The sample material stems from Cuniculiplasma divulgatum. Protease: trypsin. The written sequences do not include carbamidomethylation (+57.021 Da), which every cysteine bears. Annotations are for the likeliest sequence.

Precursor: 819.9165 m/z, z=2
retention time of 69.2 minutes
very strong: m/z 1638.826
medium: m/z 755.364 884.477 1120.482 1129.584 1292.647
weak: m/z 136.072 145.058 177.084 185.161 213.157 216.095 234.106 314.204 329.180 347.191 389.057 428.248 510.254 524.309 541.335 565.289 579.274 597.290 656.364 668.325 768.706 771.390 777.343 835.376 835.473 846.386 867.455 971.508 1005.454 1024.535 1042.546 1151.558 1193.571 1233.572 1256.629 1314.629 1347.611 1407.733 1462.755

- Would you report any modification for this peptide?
  Nope.

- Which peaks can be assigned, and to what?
  y2 (177.084); y3 (234.106); y4 (347.191); y5 (510.254); y6 (597.290); y7 (668.325); y8 (755.364); b2 (213.157); b3 (314.204); b4 (428.248); b5 (541.335); b6 (656.364); b7 (771.390); b8 (884.477); b9 (971.508); b10 (1042.546); b11 (1129.584); b12 (1292.647); b14 (1462.755); y3-H2O (216.095); y4-H2O (329.180); y6-H2O (579.274); y12-H2O (1193.571); b5-NH3 (524.309); b8-NH3 (867.455); b10-H2O (1024.535); a2 (185.161); parent (1638.826)

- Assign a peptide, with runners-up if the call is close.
  LVTNLDDLSASYLGSA
How sure: firm